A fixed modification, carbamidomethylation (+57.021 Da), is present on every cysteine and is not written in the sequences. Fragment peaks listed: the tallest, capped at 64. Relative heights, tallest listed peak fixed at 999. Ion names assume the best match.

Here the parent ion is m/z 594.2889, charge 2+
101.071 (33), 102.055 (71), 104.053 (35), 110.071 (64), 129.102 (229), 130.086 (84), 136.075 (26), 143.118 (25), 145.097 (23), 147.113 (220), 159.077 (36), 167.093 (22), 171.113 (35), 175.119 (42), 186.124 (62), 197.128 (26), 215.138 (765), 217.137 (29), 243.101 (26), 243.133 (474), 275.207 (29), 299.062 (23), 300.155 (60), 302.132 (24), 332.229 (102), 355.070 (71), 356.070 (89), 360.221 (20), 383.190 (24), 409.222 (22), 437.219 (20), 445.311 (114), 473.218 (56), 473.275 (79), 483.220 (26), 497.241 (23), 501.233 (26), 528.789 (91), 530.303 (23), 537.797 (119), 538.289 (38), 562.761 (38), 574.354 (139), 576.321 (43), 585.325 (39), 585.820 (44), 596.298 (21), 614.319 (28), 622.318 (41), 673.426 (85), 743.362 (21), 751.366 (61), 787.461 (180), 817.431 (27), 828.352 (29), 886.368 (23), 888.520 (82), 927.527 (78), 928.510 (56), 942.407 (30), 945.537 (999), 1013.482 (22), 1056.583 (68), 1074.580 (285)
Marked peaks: y1 +K = 147.113, y3 +NV = 360.221, y5 +FD = 622.318, y6 +E = 751.366, y8 2+ +GH = 473.218, b2 +IE = 243.133, b3 +G = 300.155, b4 +H = 437.219, b7 +EFD = 828.352, b8 +N = 942.407, y1-H2O = 129.102, y1-NH3 = 130.086, a2 = 215.138, a4 = 409.222, imm(E) = 102.055, imm(H) = 110.071
Putative peptide: IEGHEFDNVK
Reliability: 0.99
Alternative assignments: none
Modifications: none; Theoretical neutral mass: 1186.5619 Da; Mass error: +1.2 ppm; Backbone bonds with an ion: 7 of 9; Observed mass: 1186.563 Da; Order taken from the database: I1-E2, F6-D7
Likely interfering peptide: LEGTNVELGKK (2+), giving y2 = 275.207, y3 = 332.229, y4 = 445.311, y5 = 574.354, y6 = 673.426, b7 = 743.362, y7 = 787.461, y8 = 888.520, y9 = 945.537, y10 = 1074.580

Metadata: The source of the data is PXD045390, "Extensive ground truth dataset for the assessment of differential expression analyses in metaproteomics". Enzymatic digestion was performed using trypsin. Fragment spectra were generated by HCD and measured on Orbitrap Exploris 480.